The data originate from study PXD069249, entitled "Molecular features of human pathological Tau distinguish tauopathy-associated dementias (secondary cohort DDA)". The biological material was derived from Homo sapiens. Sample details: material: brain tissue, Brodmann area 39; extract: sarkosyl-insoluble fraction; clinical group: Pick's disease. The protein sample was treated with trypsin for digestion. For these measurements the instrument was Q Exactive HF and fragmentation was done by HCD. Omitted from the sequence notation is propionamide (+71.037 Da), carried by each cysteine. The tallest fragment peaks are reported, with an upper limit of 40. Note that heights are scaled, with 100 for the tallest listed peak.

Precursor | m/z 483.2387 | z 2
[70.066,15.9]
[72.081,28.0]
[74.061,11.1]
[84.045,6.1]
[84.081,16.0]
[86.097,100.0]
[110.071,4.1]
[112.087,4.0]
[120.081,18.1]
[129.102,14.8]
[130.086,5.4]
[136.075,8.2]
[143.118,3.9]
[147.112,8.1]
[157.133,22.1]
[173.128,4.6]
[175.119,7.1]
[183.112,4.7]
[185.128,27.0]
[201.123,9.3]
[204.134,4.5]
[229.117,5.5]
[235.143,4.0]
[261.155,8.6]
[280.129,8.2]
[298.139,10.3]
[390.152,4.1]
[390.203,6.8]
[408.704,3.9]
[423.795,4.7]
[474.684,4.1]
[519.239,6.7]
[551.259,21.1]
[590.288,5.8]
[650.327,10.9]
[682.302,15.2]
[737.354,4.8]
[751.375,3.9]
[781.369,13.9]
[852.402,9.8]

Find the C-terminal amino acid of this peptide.
Arginine [R].

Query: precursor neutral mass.
964.463 Da, i.e. (m/z − 1.00728) × 2.

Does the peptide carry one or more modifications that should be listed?
Yes, it bears acetylation on the N-terminus.

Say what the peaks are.
175.119: y1; 551.259: y4; 650.327: y5; 751.375: y6; 298.139: b3-H2O; 72.081: immonium V; 74.061: immonium T; 112.087: immonium R-NH3

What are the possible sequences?
1. (ac)-ATTVTCTR | fairly confident, 90%
2. LDFGNSQGK | doubtful, 5%
Another sequence also explains some of the peaks.
Likely co-fragmented peptide: IAVYEEGGK/2 at m/z 483.25, with 147.112: y1; 185.128: b2; 204.134: y2; 261.155: y3; 519.239: y5; 682.302: y6; 781.369: y7